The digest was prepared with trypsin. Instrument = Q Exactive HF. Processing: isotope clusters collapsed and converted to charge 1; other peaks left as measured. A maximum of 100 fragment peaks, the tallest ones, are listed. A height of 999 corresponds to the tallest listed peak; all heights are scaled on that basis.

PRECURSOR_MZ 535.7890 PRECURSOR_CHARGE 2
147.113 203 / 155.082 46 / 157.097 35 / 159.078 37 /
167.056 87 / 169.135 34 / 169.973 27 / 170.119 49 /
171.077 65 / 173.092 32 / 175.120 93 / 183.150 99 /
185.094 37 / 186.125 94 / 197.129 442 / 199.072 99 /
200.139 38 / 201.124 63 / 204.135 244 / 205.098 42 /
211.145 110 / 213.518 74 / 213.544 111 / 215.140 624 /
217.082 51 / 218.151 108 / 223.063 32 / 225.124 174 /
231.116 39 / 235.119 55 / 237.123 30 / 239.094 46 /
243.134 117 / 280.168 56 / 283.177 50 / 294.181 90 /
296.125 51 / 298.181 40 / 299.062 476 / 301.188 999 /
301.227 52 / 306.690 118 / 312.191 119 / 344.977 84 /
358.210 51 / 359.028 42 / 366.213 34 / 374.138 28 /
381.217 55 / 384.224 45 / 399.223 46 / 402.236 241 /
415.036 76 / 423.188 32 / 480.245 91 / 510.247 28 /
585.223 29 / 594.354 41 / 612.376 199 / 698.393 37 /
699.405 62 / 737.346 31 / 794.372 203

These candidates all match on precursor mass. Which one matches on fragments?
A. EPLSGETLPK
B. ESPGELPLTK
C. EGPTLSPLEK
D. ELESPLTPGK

Answer: D
The counts of b and y ions that match are 1 for A, 2 for B, 1 for C and 8 for D.

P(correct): 99%
Assignments: 147.113 = y1, 155.082 = int PG, 157.097 = int SP-CO, 183.150 = int PL-CO, 185.094 = int SP, 186.125 = y2-H2O, 199.072 = int ES-H2O, 204.135 = y2, 211.145 = int PL, 215.140 = a2, 217.082 = int ES, 225.124 = b2-H2O, 243.134 = b2, 283.177 = y3-H2O, 294.181 = int PLT-H2O, 301.188 = y3, 306.690 = y6²⁺, 312.191 = int PLT, 384.224 = y4-H2O, 399.223 = int SPLT, 402.236 = y4, 612.376 = y6, 699.405 = y7